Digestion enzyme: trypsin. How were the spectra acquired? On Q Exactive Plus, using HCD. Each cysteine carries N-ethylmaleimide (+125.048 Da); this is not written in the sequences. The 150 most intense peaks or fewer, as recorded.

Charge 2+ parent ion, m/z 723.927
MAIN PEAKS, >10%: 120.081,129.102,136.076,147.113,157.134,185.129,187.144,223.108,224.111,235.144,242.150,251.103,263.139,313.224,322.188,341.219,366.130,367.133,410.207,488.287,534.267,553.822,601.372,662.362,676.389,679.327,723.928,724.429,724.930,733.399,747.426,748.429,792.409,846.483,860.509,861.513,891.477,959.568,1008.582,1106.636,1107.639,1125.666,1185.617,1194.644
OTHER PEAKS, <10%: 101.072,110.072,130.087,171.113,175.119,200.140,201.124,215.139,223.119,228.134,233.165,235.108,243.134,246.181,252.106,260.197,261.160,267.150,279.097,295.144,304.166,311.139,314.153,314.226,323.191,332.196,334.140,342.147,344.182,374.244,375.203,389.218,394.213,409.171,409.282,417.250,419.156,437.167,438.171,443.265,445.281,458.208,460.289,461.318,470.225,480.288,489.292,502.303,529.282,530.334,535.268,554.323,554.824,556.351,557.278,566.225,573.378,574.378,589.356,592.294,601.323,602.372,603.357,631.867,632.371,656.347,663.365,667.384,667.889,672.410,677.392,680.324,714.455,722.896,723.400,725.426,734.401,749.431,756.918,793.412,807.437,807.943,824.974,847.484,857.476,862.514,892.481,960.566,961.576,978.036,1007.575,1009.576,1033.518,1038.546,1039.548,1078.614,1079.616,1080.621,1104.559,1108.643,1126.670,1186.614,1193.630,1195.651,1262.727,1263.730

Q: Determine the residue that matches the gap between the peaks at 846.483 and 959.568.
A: The spacing of 113.085 matches leucine or isoleucine (L/I), whose residue mass is 113.084.

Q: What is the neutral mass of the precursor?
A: First m/z − 1.00728, then × 2: 1445.839 Da.

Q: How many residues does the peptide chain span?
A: Its length is 13 residues.

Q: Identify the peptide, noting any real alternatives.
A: LAGVFLLAKPDFR - secure

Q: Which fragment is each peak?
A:
m/z 120.081: imm F
m/z 157.134: a2
m/z 175.119: y1
m/z 185.129: b2
m/z 200.140: internal AK
m/z 228.134: internal AGV
m/z 233.165: internal FL-CO
m/z 242.150: b3
m/z 261.160: internal FL
m/z 304.166: internal GVF
m/z 313.224: a4
m/z 314.226: a4 isotope
m/z 322.188: y2
m/z 323.191: y2 isotope
m/z 341.219: b4
m/z 374.244: internal FLL
m/z 375.203: internal AGVF
m/z 417.250: internal GVFL
m/z 445.281: internal FLLA
m/z 460.289: a5
m/z 480.288: y8++
m/z 488.287: b5
m/z 489.292: b5 isotope
m/z 534.267: y4
m/z 535.268: y4 isotope
m/z 553.822: y9++
m/z 554.323: y9++ isotope
m/z 554.824: y9++ 2nd isotope
m/z 573.378: a6
m/z 574.378: a6 isotope
m/z 601.372: b6
m/z 602.372: b6 isotope
m/z 603.357: y10++
m/z 631.867: y11++
m/z 632.371: y11++ isotope
m/z 662.362: y5
m/z 663.365: y5 isotope
m/z 667.384: y12++
m/z 667.889: y12++ isotope
m/z 714.455: b7
m/z 723.928: prec++
m/z 724.429: prec++ isotope
m/z 724.930: prec++ 2nd isotope
m/z 725.426: prec++ 3rd isotope
m/z 733.399: y6
m/z 734.401: y6 isotope
m/z 846.483: y7
m/z 847.484: y7 isotope
m/z 959.568: y8
m/z 960.566: y8 isotope
m/z 961.576: y8 2nd isotope
m/z 1106.636: y9
m/z 1107.639: y9 isotope
m/z 1108.643: y9 2nd isotope
m/z 1125.666: b11
m/z 1126.670: b11 isotope
m/z 1262.727: y11
m/z 1263.730: y11 isotope

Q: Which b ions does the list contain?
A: b2, b3, b4, b5, b6, b7 and b11.

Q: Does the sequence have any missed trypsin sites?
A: Count: 0.